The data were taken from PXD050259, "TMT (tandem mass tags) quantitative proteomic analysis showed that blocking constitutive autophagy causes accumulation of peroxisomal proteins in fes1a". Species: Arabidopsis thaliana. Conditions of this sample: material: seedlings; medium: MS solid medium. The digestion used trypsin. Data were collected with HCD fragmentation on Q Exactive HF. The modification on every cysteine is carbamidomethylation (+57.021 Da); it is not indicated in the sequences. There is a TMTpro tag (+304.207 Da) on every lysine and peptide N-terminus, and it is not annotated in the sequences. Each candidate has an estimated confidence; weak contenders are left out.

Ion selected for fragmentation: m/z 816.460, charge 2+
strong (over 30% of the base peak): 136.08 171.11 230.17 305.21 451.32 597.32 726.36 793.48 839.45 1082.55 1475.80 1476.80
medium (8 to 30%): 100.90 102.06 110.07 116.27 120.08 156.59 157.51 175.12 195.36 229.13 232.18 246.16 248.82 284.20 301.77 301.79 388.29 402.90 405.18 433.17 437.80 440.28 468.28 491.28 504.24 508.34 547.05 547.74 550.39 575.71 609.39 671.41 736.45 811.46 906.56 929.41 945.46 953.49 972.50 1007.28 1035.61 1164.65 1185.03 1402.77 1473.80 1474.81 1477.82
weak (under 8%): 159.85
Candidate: YEELGGEVK [0.99]
Molecular formula: C61[13C]14H120N12[15N]4O23 | Calculated mass: 1630.9063 Da | Matched intensity: 41% | Cleavages seen: 8 of 8 | Neutral mass: 1630.905 Da
Annotation: 451.32 y1, 136.08 Y immonium, 597.32 b2, 793.48 y5, 305.21 whole tag, 726.36 b3, 1082.55 b7, 839.45 b4, 550.39 y2, 736.45 y4, 468.28 b1, 953.49 b6, 811.46 a4, 440.28 a1, 906.56 y6, 102.06 E immonium, 1164.65 y8, 1035.61 y7